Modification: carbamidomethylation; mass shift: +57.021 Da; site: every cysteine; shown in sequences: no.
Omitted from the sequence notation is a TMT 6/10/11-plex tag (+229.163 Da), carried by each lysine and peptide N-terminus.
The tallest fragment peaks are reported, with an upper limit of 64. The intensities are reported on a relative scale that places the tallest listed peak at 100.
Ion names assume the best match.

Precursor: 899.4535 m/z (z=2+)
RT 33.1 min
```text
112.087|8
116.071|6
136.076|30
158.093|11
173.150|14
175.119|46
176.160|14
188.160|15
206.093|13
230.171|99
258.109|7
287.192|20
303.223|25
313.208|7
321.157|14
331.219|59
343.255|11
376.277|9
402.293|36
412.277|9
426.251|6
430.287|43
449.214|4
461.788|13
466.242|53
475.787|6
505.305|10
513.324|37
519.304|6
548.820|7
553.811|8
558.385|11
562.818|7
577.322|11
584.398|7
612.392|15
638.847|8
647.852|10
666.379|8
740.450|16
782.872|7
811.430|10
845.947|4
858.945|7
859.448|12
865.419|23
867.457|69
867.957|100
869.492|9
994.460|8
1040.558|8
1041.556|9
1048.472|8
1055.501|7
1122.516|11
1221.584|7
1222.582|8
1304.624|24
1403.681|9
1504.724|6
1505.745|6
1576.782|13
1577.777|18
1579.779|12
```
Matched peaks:
- prec-64^2 iso1, 867.957
- tag ion, 230.171
- prec-64^2, 867.457
- b1, 331.219
- y4, 466.242
- y1, 175.119
- b2, 430.287
- b3-64, 513.324
- a2, 402.293
- imm. Y, 136.076
- a1, 303.223
- y12-64, 1304.624
- y8, 865.419
- b5-64, 740.450
- b4-64, 612.392
- y2-17, 321.157
- y10, 1122.516
- b3, 577.322
- y1-17, 158.093
- b2-18, 412.277
- b6-64, 869.492
- b8-64 iso1, 1041.556
- y11 iso1, 1222.582
- y9, 994.460
- imm. R-17, 112.087
- b8-64, 1040.558
- internal-EGA, 258.109
- y11, 1221.584
- y4-17, 449.214
ID: TVM[Oxidation]VQEGNVEGAYR, almost certain
PTMs: oxidation on M3
Molecular formula: C73[13C]4H125N20[15N]O26S
Intensity explained: 70%
Cleavages seen: 8 of 13
Source protein: Small ribosomal subunit protein bS21m (Mrps21, P58059)
Position in protein: 11-24
Neutral mass: 1796.892 Da
Residues the ladder does not order: G7-E10, G11-Y13

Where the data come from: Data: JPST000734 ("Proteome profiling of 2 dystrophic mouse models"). The sample was prepared from Mus musculus. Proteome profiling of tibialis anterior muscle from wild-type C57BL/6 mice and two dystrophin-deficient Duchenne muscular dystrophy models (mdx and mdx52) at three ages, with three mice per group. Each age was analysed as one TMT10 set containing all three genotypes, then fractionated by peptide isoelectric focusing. Experimental condition: strain: C57BL/6 background; material: tibialis anterior muscle; health: mixed: healthy and Duchenne muscular dystrophy models; time: 16 weeks of age; multiplexed genotypes: wild type, mdx, mdx52 (3 mice each); fraction: IEF fraction 52. The protease used was trypsin. Acquisition details: instrument Q Exactive, fragmentation HCD.